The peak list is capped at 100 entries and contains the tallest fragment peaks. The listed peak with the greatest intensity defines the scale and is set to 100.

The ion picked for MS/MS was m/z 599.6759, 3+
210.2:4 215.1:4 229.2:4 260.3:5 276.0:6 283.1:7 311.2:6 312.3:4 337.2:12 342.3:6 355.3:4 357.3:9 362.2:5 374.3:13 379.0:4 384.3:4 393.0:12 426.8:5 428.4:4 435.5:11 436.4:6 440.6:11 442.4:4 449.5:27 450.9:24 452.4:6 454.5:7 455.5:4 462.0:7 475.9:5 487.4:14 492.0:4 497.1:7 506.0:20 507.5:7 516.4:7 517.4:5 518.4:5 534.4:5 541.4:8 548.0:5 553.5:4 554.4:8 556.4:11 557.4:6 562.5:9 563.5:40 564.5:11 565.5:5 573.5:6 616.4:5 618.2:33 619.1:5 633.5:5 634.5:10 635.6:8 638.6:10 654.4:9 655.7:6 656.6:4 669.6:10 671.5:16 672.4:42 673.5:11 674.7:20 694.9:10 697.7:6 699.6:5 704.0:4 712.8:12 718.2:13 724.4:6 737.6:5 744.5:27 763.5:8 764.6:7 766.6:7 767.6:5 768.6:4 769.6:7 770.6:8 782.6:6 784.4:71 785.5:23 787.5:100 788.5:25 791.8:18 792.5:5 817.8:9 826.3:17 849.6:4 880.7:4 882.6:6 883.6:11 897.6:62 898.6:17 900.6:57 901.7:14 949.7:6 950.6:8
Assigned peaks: y(7) at 787.5; b(7) at 784.4; b(8) at 897.6; y(8) at 900.6; y(6) at 672.4; b(10)++ at 563.5; b(8)++ at 449.5; y(7) isotope at 788.5; y(8)++ at 450.9; b(7) isotope at 785.5; b(9)++ at 506.0; b(15)++ at 826.3; b(8) isotope at 898.6; b(6) at 671.5; y(8) isotope at 901.7; y(4) at 487.4; y(3) at 374.3; b(7)++ at 393.0; y(6) isotope at 673.5; b(3) at 357.3; y(6)-H2O or b(6)-NH3 at 654.4; b(10)-H2O++ at 554.4; y(2) at 260.3; b(2) at 229.2; b(4) at 428.4
Peptide call: DLKAENLLLDANLNIK (confidence 0.99)
Modified residues: none | Calculated mass: 1796.0044 Da | Precursor mass error: +0.8 ppm | Measured neutral mass: 1796.006 Da

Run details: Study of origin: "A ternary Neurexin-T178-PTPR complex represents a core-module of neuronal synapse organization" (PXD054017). Species in the dataset: Mus musculus and Rattus norvegicus. The sample: material: brain membrane fraction; treatment: affinity purification with anti-NRX1A; method: Orbitrap Elite, CID top10. For digestion, trypsin was used. Fragment m/z values are accurate only to about 0.5.